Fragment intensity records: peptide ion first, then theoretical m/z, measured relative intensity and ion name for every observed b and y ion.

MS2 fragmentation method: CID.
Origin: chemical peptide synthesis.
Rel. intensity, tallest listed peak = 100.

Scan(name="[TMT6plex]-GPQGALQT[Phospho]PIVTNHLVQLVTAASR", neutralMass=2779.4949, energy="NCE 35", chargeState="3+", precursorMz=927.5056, mz=np.array([333.188, 359.216, 384.244, 404.225, 505.273, 512.303, 529.322, 569.324, 597.851, 604.341, 640.362, 654.873, 705.397, 717.425, 753.446, 754.931, 811.473, 845.484, 859.999, 862.440, 881.504, 918.982, 944.552, 950.506, 968.516, 1014.536, 1032.546, 1057.636, 1062.518, 1089.088, 1106.596, 1138.622, 1159.571, 1194.695, 1199.136, 1224.664, 1247.662, 1260.183, 1272.655, 1303.699, 1308.738, 1371.724, 1409.786, 1508.854, 1586.814, 1718.991]), intensity=np.array([2, 3, 1, 3, 11, 4, 2, 4, 9, 11, 12, 3, 11, 11, 11, 12, 4, 25, 100, 19, 21, 7, 26, 3, 23, 2, 8, 18, 3, 9, 3, 9, 3, 10, 3, 1, 2, 4, 6, 4, 6, 6, 8, 2, 2, 2]), label=["y3", "y7++", "b2", "y4", "y5", "b3", "y10++", "b4", "y11++", "y6", "b5", "y12++", "y13++", "y7", "b6", "y14++", "y15++", "y8", "y16++", "b14++", "b7", "b15++", "y9", "y17++", "b16++", "y18++", "b17++", "y10", "b8", "b18++", "y20++", "b19++", "b9", "y11", "y22++", "b21++", "y23++", "b22++", "b10", "b23++", "y12", "b11", "y13", "y14", "b13", "y16"])

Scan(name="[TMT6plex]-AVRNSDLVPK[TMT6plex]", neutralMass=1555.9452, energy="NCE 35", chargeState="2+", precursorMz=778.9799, mz=np.array([301.207, 376.276, 400.276, 436.743, 473.328, 493.285, 542.819, 556.377, 572.397, 579.346, 591.346, 628.880, 670.420, 685.481, 757.452, 800.508, 872.479, 887.540, 985.563, 1001.583, 1084.631, 1181.684]), intensity=np.array([2, 13, 3, 3, 100, 1, 5, 5, 5, 2, 2, 4, 3, 48, 30, 3, 78, 2, 13, 4, 57, 2]), label=["b1", "y1", "b2", "b6++", "y2", "b7++", "b8++", "b3", "y3", "y8++", "b9++", "y9++", "b4", "y4", "b5", "y5", "b6", "y6", "b7", "y7", "b8", "b9"])

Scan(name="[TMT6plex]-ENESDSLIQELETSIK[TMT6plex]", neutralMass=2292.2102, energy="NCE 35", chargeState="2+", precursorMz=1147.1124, mz=np.array([359.213, 376.276, 473.256, 489.360, 576.392, 602.298, 677.440, 689.330, 804.357, 806.482, 891.389, 919.566, 1004.473, 1048.609, 1117.557, 1176.667, 1245.616, 1289.751, 1374.659, 1402.835, 1487.743, 1489.867, 1604.894, 1616.785, 1691.927, 1717.833, 1804.865, 1820.969, 1917.949, 1935.012]), intensity=np.array([5, 22, 13, 12, 17, 19, 32, 7, 100, 23, 20, 33, 37, 21, 44, 28, 19, 25, 25, 8, 15, 64, 6, 20, 10, 7, 3, 4, 5, 5]), label=["b1", "y1", "b2", "y2", "y3", "b3", "y4", "b4", "b5", "y5", "b6", "y6", "b7", "y7", "b8", "y8", "b9", "y9", "b10", "y10", "b11", "y11", "y12", "b12", "y13", "b13", "b14", "y14", "b15", "y15"])

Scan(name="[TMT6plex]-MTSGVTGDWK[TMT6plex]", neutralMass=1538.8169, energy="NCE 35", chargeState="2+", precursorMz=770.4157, mz=np.array([361.211, 376.276, 418.229, 462.258, 549.290, 562.355, 590.314, 606.312, 677.382, 705.380, 734.403, 806.428, 835.451, 863.449, 934.520, 978.476, 991.541, 1078.573, 1164.556, 1179.621]), intensity=np.array([8, 11, 2, 5, 5, 100, 1, 7, 7, 15, 9, 7, 15, 2, 4, 98, 9, 10, 6, 16]), label=["b1", "y1", "y5++", "b2", "b3", "y2", "y9++", "b4", "y3", "b5", "y4", "b6", "y5", "b7", "y6", "b8", "y7", "y8", "b9", "y9"])

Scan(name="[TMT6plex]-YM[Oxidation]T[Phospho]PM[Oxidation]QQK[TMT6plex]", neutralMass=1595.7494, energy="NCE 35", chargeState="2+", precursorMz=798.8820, mz=np.array([376.276, 393.234, 504.334, 540.269, 632.393, 721.283, 876.481, 965.371, 1093.430, 1204.531, 1221.488]), intensity=np.array([9, 7, 6, 4, 6, 8, 100, 2, 2, 2, 3]), label=["y1", "b1", "y2", "b2", "y3", "b3", "y5", "b5", "b6", "y7", "b7"])

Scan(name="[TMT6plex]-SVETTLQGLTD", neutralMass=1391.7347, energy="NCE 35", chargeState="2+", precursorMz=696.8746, mz=np.array([235.092, 405.198, 416.271, 533.257, 545.313, 646.341, 747.388, 848.436, 860.493, 977.479, 988.551, 1045.573, 1158.657]), intensity=np.array([33, 25, 17, 58, 25, 50, 42, 8, 100, 8, 100, 58, 83]), label=["y2", "y4", "b2", "y5", "b3", "y6", "y7", "y8", "b6", "y9", "b7", "b8", "b9"])

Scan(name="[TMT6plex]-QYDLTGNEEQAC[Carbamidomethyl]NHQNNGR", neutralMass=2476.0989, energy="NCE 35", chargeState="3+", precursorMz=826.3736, mz=np.array([232.140, 346.183, 358.229, 363.176, 420.197, 460.226, 500.212, 521.292, 535.731, 588.285, 599.760, 636.319, 664.281, 725.344, 728.803, 749.403, 785.824, 814.335, 839.387, 850.451, 864.859, 907.472, 921.401, 945.418, 978.914, 999.417, 1009.447, 1021.515, 1060.446, 1066.469, 1070.454, 1123.490, 1150.558, 1152.001, 1198.513, 1279.600, 1327.556, 1407.659, 1456.598, 1478.696, 1627.663, 1638.727, 1752.770, 1889.829]), intensity=np.array([2, 13, 14, 17, 2, 38, 12, 10, 28, 58, 11, 100, 20, 41, 10, 52, 12, 2, 36, 45, 9, 24, 76, 50, 3, 53, 49, 29, 12, 27, 41, 24, 38, 31, 20, 43, 8, 16, 2, 16, 2, 7, 11, 1]), label=["y2", "y3", "b1", "y6++", "y7++", "y4", "y8++", "b2", "y9++", "y5", "y10++", "b3", "y11++", "y6", "y12++", "b4", "y13++", "y14++", "y7", "b5", "y15++", "b6", "y16++", "b14++", "y17++", "y8", "b15++", "b7", "y18++", "b16++", "y9", "b17++", "b8", "b18++", "y10", "b9", "y11", "b10", "y12", "b11", "y14", "b12", "b13", "b14"])